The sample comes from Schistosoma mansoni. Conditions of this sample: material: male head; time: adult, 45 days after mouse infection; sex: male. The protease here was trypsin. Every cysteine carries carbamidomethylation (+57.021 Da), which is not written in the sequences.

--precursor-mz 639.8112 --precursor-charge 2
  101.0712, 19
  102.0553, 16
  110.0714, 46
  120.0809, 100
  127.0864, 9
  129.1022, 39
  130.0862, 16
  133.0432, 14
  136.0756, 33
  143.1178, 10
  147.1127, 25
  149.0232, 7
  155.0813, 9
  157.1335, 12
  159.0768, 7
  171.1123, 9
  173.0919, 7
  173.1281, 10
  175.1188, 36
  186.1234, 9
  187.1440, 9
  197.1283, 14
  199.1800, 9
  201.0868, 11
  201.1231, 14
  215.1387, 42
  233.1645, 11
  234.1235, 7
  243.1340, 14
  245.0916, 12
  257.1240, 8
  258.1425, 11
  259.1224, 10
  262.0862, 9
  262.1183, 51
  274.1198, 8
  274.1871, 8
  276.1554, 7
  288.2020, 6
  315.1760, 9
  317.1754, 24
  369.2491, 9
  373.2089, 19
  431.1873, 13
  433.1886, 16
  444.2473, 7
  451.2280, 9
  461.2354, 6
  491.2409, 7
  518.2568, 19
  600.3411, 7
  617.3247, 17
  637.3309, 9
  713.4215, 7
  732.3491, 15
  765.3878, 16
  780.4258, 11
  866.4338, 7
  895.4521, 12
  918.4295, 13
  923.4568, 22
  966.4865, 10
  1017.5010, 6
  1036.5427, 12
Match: FNVWDVGGQEK (confidence 99%)
Mods: none
Elemental formula: C58H83N15O18
Organism: Schistosoma mansoni
Fragment matches: imm(Q) (101.0712); imm(E) (102.0553); imm(F) (120.0809); y1-H2O (129.1022); y1-NH3 (130.0862); y1 (147.1127); a2 (234.1235); b2-NH3 (245.0916); y2-H2O (258.1425); b2 (262.1183); y2 (276.1554); y4 (461.2354); y5 (518.2568); y6 (617.3247); y7 (732.3491); y8 (918.4295); y9 (1017.5010)
Further peaks fit a co-eluting peptide: EILGTGAFSEVR/2 at m/z 639.84, with y1 (175.1188); b2 (243.1340); y2 (274.1871); y5 (637.3309); y7 (765.3878); y8 (866.4338); y9 (923.4568); y10 (1036.5427)